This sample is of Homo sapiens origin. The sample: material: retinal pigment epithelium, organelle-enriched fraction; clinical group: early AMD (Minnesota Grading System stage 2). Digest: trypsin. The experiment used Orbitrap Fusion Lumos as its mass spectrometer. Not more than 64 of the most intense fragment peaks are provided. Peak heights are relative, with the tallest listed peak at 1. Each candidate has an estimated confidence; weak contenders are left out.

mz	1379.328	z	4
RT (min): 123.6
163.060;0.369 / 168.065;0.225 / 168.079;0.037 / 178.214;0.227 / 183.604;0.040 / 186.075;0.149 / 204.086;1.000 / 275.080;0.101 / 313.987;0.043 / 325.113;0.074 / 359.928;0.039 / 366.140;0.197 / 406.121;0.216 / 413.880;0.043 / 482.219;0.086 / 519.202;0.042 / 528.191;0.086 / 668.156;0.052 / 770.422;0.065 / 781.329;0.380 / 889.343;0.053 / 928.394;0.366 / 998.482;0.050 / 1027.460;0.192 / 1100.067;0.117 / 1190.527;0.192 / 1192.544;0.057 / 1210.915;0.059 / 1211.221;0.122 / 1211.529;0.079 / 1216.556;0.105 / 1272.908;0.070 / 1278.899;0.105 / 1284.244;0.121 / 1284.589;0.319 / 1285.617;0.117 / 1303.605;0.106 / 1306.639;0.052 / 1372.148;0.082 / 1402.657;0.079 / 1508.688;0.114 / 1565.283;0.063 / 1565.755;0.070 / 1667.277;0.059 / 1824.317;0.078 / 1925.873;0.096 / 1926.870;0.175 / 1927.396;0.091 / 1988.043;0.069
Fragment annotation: 168.08 y2^2+, 482.22 y3, 781.33 y6, 928.39 y7, 1027.46 y8, 1190.53 y9, 1303.61 y10, 1402.66 y11, 1100.07 y18^2+, 1285.62 y21^2+, 275.08 b2, 406.12 b3, 519.20 b4, 168.07 oxonium HexNAc-2H2O, 186.08 oxonium HexNAc-H2O, 204.09 oxonium HexNAc, 366.14 oxonium HexHexNAc, 528.19 oxonium Hex2HexNAc, 1216.56 Y0^3+, 1284.24 Y1^3+, 1824.32 Y0^2+, 1925.87 Y1^2+, 1284.59 Y1^3+ M+1
Sequences that fit:
1. C(+57.02)NMIN(+1864.63)GTDGDSFHPLITKDEVLYVFPSDFC(+57.02)R picked at isotope +2	0.90
Mods: carbamidomethylation on C1, an N-glycan of composition HexNAc2Hex9 on N5 and carbamidomethylation on C30
Formula: C230H355N43O106S3
Calculated mass: 5511.2872 Da
Share of listed intensity explained: 65%
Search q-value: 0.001
Species: Homo sapiens
Order not fixed by the main ion series: C1-N2, N5-D10, S11-H13, P14-E20, P26-D28, C30-R31